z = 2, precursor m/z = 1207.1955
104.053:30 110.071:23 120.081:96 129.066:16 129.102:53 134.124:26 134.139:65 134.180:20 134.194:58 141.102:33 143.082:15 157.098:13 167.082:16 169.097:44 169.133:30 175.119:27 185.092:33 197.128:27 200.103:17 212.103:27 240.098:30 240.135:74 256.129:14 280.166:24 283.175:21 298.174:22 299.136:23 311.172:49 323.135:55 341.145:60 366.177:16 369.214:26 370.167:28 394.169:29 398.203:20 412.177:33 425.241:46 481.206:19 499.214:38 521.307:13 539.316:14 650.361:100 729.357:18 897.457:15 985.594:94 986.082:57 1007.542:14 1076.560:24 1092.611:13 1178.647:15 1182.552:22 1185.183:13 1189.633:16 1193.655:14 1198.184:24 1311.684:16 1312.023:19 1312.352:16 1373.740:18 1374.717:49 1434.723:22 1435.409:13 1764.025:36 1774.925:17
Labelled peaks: y1 +R at 175.119 | y5 at 650.361 | y16^2+ at 985.594 | b16 at 1764.025 | b4-H2O at 311.172 | parent-H2O^2+ at 1198.184
ID: GITGDILLQLLELRLDNVVYR - low

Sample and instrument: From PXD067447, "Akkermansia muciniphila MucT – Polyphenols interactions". The sample was obtained from Akkermansia muciniphila ATCC BAA-835. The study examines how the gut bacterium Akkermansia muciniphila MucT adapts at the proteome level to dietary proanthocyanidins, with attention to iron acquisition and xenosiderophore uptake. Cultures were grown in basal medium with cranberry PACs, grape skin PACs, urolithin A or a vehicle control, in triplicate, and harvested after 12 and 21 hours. Proteolytic enzyme: trypsin. Data were collected with HCD fragmentation on Orbitrap Exploris 480.